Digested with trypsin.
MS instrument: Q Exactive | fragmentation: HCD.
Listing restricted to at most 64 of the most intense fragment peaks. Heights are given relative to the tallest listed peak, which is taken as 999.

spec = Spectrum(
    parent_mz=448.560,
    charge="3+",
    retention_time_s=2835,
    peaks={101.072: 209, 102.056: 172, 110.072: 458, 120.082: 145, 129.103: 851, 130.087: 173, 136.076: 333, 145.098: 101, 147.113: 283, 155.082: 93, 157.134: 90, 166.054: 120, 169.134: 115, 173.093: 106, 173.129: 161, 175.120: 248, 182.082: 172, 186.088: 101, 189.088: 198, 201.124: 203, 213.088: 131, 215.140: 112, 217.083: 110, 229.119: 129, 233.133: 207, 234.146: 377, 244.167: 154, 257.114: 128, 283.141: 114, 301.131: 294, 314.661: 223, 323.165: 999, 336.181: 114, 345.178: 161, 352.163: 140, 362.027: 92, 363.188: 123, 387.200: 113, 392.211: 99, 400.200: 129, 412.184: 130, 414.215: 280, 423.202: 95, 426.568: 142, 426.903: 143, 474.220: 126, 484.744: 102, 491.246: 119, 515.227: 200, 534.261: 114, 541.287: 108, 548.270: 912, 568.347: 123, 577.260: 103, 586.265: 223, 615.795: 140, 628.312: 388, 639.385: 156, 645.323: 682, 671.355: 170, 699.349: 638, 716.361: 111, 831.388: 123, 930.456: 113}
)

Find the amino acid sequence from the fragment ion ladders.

The precursor at m/z 448.560, charge 3+, has a neutral mass of 1342.658 Da.

y series, read from the C-terminus, beginning at water plus a proton (19.018):
y1 147.113: +128.095 = K
y2 234.146: +87.033 = S
y3 363.188: +129.042 = E
y4 491.246: +128.058 = Q
y5 548.270: +57.024 = G
y6 645.323: +97.053 = P
y7 716.361: +71.038 = A
y8 831.388: +115.027 = D
y9 930.456: +99.068 = V
Between the last y ion and the whole peptide (MH+): 413.21 = a gap (residues unknown)

b ladder from the N-terminus, baseline proton = 1.007:
b(n) 414.215: +413.208 = a gap (residues unknown)
b(n) 628.312: +214.097 = possibly D + V (order not shown)
b(n) 699.349: +71.037 = A

Partial sequence: [413.208 Da]VDAPGQESK.

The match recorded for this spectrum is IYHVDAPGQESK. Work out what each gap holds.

- IYH: calculated 413.206, observed 413.208
Its calculated mass is 1342.652 Da, and the precursor gives 1342.658.

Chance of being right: 99%
Annotated peaks: {"y1 +K": 147.113, "y2 +S": 234.146, "y3 +E": 363.188, "y4 +Q": 491.246, "y5 +G": 548.270, "y6 +P": 645.323, "y6(2+)": 323.165, "y7 +A": 716.361, "y8 +D": 831.388, "y9 +V": 930.456, "y10(2+) +H": 534.261, "y11(2+) +Y": 615.795, "b3 +IYH": 414.215, "b5 +VD": 628.312, "b5(2+)": 314.661, "b6 +A": 699.349, "y1-H2O": 129.103, "y1-NH3": 130.087, "y3-H2O": 345.178, "y3-H2O(2+)": 173.093, "y4-NH3": 474.220, "a6": 671.355, "internal-PG": 155.082, "internal-GQ": 186.088, "internal-ES-CO": 189.088, "internal-ES": 217.083, "internal-PGQ": 283.141, "internal-YH": 301.131, "internal-HVD": 352.163, "internal-YHV": 400.200, "internal-PGQE": 412.184, "internal-HVDA": 423.202, "internal-YHVD": 515.227, "imm. Q": 101.072, "imm. E": 102.056, "imm. H": 110.072, "imm. Y": 136.076}